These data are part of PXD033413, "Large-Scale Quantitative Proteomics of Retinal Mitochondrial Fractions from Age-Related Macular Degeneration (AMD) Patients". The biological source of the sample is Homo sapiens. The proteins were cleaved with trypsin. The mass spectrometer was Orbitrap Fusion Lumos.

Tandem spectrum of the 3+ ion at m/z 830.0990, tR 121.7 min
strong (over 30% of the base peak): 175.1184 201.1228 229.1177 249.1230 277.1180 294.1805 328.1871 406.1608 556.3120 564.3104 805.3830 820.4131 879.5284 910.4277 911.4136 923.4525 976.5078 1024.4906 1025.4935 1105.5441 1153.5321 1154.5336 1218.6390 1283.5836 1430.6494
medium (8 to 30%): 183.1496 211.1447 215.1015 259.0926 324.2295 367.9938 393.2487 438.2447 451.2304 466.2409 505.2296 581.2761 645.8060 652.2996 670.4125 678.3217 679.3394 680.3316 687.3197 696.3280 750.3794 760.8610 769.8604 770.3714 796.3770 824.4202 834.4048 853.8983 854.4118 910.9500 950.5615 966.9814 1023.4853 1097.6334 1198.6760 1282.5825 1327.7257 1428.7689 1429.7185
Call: TGLGHDASIAHTETFAPILYVFK
Probability correct: 99%
PTMs: none
Elemental formula: C116H174N28O33
Explained intensity: 33%
Backbone bonds with an ion: 14 of 22
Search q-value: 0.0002
Species: Homo sapiens
Cleavage: one end was not made by the enzyme
Identified fragments: 294.18 [y_2], 393.25 [y_3], 438.24 [a_5], 466.24 [b_5], 556.31 [y_4], 581.28 [b_6], 645.81 [b_13(2+)], 652.30 [b_7], 687.32 [b_14-H2O(2+)], 696.33 [b_14(2+)], 760.86 [b_15-H2O(2+)], 769.86 [b_15(2+)], 796.38 [b_16-H2O(2+)], 805.38 [b_16(2+)], 824.42 [p-NH3(3+)], 834.40 [b_9-H2O], 853.90 [b_17(2+)], 879.53 [y_7], 923.45 [b_10], 950.56 [y_8], 966.98 [b_19(2+)], 1097.63 [y_9], 1198.68 [y_10], 1327.73 [y_11], 1428.77 [y_12]